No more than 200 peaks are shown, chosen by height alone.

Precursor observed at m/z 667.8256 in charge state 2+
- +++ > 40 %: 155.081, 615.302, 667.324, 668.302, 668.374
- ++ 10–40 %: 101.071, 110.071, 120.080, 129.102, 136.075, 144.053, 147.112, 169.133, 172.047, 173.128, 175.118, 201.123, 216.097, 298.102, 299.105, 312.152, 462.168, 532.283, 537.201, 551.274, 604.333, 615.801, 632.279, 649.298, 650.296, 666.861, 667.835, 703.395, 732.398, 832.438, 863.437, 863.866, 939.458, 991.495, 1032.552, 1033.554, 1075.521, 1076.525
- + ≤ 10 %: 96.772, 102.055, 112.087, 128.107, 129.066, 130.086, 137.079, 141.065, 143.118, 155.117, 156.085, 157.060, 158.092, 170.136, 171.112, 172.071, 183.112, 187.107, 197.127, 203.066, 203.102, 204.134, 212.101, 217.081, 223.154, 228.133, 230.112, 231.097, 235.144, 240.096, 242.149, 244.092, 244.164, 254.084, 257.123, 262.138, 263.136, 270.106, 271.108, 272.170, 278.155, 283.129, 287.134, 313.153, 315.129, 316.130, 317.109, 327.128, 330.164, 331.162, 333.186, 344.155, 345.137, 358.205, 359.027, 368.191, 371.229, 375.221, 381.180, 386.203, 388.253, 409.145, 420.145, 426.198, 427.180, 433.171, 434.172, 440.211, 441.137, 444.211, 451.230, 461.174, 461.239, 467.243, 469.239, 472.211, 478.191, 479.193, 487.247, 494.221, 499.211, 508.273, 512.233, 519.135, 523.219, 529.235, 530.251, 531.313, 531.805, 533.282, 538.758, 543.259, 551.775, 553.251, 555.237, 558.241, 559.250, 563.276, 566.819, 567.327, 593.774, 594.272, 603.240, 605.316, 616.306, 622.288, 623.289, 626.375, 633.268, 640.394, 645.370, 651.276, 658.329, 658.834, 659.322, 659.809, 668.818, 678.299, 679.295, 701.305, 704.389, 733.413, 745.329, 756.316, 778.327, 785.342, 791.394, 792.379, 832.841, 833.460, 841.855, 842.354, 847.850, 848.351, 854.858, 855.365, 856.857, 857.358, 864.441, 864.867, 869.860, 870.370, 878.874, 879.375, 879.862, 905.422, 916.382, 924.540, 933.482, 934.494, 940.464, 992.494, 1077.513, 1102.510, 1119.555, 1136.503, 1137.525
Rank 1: TNQQMSLAQASR
Est. probability: 99%
Modified residues: none | Intensity explained: 13% | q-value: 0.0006 | Measured neutral mass: 1333.637 Da
Matched peaks:
mz,ion
101.07,immonium Q
112.09,immonium R-NH3
158.09,y1-NH3
175.12,y1
216.10,b2
327.13,b3-NH3
333.19,y3
344.16,b3
472.21,b4
487.25,y9-H2O²⁺
532.28,y5
533.28,y5+i
551.27,y10-H2O²⁺
551.78,y10-H2O²⁺+i
645.37,y6
732.40,y7
863.44,y8
864.44,y8+i
991.50,y9
992.49,y9+i
1119.56,y10

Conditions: The sample: organism: Synechococcus; treatment: cyanophage infection. Protease used: trypsin. Data were collected with HCD fragmentation on Q Exactive.